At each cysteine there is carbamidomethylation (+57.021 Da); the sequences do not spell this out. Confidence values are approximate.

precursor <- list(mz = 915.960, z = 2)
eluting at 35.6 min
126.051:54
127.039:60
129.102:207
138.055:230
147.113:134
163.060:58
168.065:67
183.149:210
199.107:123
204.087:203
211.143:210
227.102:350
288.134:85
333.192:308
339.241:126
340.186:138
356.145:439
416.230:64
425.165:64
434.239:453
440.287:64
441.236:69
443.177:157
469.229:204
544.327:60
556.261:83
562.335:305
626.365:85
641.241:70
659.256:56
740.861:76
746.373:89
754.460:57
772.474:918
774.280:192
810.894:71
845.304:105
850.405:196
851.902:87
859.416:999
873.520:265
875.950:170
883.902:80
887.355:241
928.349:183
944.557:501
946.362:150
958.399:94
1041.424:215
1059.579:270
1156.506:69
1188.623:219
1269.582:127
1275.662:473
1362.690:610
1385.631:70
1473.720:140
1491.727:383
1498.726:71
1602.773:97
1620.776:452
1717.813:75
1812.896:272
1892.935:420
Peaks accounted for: 129.10 [y(1)-H2O+], 147.11 [y(1)+], 183.15 [a(2)+], 199.11 [internal TP], 211.14 [b(2)+], 227.10 [internal PE], 288.13 [internal TW], 333.19 [y(2)+], 339.24 [internal PIK], 340.19 [b(3)+], 356.15 [internal PEE], 416.23 [y(3)-H2O+], 434.24 [y(3)+], 440.29 [internal TPIK], 441.24 [a(4)+], 443.18 [internal PEES], 469.23 [b(4)+], 544.33 [y(4)-H2O+], 556.26 [b(5)+], 562.34 [y(4)+], 626.37 [internal PIKTW], 659.26 [internal PEESSE], 740.86 [b(14)-H2O++], 746.37 [y(13)++], 754.46 [y(6)-H2O+], 772.47 [y(6)+], 810.89 [y(14)++], 850.41 [y(15)-H2O++], 859.42 [y(15)++], 873.52 [y(7)+], 887.36 [b(8)+], 944.56 [y(8)+], 958.40 [b(9)+], 1059.58 [y(9)+], 1156.51 [b(11)+], 1188.62 [y(10)+], 1269.58 [b(12)+], 1275.66 [y(11)+], 1362.69 [y(12)+], 1473.72 [y(13)-H2O+], 1491.73 [y(13)+], 1498.73 [b(14)+], 1602.77 [y(14)-H2O+], 1620.78 [y(14)+], 1717.81 [y(15)+]
Possible peptides:
1) IPEESSEDATPIKTWK | 0.99
Mods: none
Formula: C81H127N19O29
Theoretical neutral mass: 1829.9047 Da
Explained intensity: 79%
Backbone bonds with an ion: 15 of 15
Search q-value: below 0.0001
Precursor neutral mass: 1829.905 Da
Order not shown by the fragments: none

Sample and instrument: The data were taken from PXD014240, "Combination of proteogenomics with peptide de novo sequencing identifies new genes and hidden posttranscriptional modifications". This one is from Sordaria macrospora. Experimental condition: strain: R19027 (wild type); genotype: wild type; genome: PRJNA391581; material: mycelium; time: 7 days; medium: BMM liquid medium; method: trypsin digestion, pH 8. The enzyme used for digestion was trypsin.